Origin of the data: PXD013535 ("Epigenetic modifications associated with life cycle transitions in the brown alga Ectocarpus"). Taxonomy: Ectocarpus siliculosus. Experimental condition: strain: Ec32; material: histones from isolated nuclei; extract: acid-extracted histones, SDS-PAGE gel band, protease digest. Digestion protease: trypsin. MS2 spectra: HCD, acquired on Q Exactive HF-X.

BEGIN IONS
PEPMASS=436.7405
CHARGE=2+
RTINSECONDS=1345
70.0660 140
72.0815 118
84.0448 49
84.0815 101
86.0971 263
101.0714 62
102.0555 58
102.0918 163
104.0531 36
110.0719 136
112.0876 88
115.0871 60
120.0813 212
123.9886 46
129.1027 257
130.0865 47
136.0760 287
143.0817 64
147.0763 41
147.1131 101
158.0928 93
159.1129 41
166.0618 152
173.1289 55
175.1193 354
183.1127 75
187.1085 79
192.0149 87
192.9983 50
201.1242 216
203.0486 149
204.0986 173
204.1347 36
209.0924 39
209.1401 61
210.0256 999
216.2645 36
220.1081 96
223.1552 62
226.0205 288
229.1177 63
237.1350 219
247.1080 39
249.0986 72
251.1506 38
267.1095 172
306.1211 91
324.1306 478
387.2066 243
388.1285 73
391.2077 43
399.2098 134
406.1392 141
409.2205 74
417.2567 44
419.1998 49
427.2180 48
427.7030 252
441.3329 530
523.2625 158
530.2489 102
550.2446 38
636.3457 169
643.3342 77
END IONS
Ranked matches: {"VHLYQGR": 0.45, "VHIYQGR": 0.45}
Observed mass: 871.466 Da
Labelled peaks (first sequence): y1 (175.1193), y4 (523.2625), y5 (636.3457), y6(2+) (387.2066), b2 (237.1350), y1-NH3 (158.0928), a2 (209.1401), V immonium (72.0815), Q-NH3 immonium (84.0448), L/I immonium (86.0971), Q immonium (101.0714), H immonium (110.0719), R-NH3 immonium (112.0876), Y immonium (136.0760)